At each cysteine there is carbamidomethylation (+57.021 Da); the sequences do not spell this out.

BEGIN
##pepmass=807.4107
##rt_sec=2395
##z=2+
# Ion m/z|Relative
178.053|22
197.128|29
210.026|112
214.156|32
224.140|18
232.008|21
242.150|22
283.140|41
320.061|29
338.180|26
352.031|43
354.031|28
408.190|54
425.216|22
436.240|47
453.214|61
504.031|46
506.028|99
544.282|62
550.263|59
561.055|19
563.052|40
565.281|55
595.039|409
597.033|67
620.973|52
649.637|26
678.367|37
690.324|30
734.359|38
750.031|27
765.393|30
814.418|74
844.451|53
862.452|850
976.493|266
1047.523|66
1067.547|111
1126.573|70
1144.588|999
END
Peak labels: 436.240 [y4]; 565.281 [y5 +E]; 678.367 [y6 +L]; 765.393 [y7 +S]; 862.452 [y8 +P]; 976.493 [y9 +N]; 1047.523 [y10 +A]; 1144.588 [y11 +P]; 242.150 [b2 +QL]; 1126.573 [y11-18]; 224.140 [b2-18]; 338.180 [b3-18]; 453.214 [b4-17]; 550.263 [b5-17]; 734.359 [b7-18]; 214.156 [a2]; 283.140 [int(NPA)]
Best match: QLNNPANPSLETSTK
Reliability: 0.99
Modifications: none
Elemental formula: C67H112N20O26
Calculated mass: 1612.8057 Da
Precursor error: +0.7 ppm
Intensity explained: 65%

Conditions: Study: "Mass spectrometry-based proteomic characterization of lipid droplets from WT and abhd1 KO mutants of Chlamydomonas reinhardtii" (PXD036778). The sample derives from Chlamydomonas reinhardtii. Sample conditions: material: isolated lipid droplets; treatment: nitrogen starvation; genotype: abhd1-2 knockout. Enzyme used for proteolysis: trypsin. The experiment used Q Exactive HF as its mass spectrometer.